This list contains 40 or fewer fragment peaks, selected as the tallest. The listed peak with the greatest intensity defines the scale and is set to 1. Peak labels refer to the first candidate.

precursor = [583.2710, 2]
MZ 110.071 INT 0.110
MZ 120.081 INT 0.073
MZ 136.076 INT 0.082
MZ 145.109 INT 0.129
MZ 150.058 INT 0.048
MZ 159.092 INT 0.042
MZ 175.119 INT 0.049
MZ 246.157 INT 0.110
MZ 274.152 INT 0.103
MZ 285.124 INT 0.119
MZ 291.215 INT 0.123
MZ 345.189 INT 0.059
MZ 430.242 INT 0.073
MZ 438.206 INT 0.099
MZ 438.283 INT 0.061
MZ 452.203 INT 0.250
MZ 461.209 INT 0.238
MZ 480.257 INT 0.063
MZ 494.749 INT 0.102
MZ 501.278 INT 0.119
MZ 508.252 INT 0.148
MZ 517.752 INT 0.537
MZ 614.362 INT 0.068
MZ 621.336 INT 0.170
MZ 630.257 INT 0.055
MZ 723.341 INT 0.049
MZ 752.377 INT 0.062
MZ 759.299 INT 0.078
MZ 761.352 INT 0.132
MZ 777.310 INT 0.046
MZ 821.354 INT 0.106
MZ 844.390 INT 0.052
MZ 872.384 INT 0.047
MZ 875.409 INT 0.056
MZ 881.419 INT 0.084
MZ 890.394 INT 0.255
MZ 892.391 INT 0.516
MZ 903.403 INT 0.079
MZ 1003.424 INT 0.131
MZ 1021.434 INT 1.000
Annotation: y7+ = 892.391; b4+ = 621.336; b3+ = 508.252; cleaved tag = 145.109; a1+ = 246.157; y6+ = 821.354; b1+ = 274.152; immonium Y = 136.076; b6+ = 903.403; a3+ = 480.257; b5+ = 752.377; b2+ = 345.189; a6+ = 875.409; y1+ = 150.058
Call: [+144.1021]-EAYLMELM and a sodium ion in place of a proton (+21.982 Da), position not fixed by the fragments, 90%
Protein match: Dual specificity phosphatase 21 (Dusp21, Q9D9D8)

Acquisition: The sample was taken from Mus musculus. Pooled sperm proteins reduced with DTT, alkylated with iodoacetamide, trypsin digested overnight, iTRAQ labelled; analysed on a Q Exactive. Digestion protease: trypsin. Data acquired on Q Exactive.